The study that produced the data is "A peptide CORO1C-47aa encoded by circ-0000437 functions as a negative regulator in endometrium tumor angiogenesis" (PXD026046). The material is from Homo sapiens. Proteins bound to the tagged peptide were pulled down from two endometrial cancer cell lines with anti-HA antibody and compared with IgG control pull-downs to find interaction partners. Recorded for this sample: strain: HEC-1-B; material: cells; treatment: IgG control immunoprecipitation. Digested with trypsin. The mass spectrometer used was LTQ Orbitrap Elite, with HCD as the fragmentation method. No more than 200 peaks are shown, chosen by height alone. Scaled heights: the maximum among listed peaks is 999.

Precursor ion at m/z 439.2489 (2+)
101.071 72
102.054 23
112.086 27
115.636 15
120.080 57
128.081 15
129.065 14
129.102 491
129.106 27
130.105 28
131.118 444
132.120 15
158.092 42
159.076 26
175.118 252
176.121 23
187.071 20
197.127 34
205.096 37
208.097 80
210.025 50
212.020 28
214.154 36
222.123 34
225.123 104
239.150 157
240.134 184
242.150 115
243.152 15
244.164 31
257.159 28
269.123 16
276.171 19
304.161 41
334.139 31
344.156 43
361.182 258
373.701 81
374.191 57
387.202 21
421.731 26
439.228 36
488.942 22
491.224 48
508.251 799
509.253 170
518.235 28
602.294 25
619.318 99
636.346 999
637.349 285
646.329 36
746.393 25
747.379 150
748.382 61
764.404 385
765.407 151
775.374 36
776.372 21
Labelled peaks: y1 175.118, y2 304.161, y3 361.182, y4 508.251, y5 636.346, y6 764.404, b2 242.150, y1-NH3 158.092, y3-NH3 344.156, y4-NH3 491.224, y5-NH3 619.318, y6-H2O 746.393, y6-NH3 747.379, y6-H2O++ 373.701, y6-NH3++ 374.191, b2-NH3 225.123, a2 214.154, int GE-CO 159.076, int GE 187.071, int FG 205.096, int QK 257.159, int KF 276.171, int FGE 334.139, immonium Q 101.071, immonium E 102.054, immonium R-NH3 112.086, immonium F 120.080, y1 isotope 176.121, b2 isotope 243.152, y4 isotope 509.253, y5 isotope 637.349, y6-NH3 isotope 748.382, y6 isotope 765.407
Assignment: LQKFGER, 0.50; else IQKFGER, 0.50
These differ only by I and L, which have the same mass.